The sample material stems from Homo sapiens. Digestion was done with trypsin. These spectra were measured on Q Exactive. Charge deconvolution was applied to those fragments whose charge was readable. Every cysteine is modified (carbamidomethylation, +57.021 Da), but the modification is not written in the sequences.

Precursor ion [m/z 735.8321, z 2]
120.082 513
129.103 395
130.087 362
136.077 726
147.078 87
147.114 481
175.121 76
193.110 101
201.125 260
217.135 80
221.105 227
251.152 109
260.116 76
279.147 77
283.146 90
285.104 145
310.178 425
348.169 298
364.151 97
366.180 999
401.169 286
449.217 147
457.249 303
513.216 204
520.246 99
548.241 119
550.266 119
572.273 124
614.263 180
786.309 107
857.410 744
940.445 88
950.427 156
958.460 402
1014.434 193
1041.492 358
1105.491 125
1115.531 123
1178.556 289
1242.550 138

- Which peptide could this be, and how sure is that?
    DIHM[Oxidation]TPSTDFYK (confidence 99%)

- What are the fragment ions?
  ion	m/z
imm F	120.082
y1-H2O	129.103
y1-NH3	130.087
imm Y	136.077
y1	147.114
a2	201.125
int(IH)	251.152
int(HM[Oxidation])	285.104
y2	310.178
b3-H2O	348.169
int(TDF)	364.151
b3	366.180
int(PSTD)	401.169
b4-CH4SO	449.217
y3	457.249
b4	513.216
int(PSTDF)	548.241
b5-CH4SO	550.266
y4	572.273
b5	614.263
y7	857.410
y8-H2O	940.445
b9-CH4SO	950.427
y8	958.460
b9	1014.434
y9-CH4SO	1041.492
y9	1105.491
y10-CH4SO	1178.556
y10	1242.550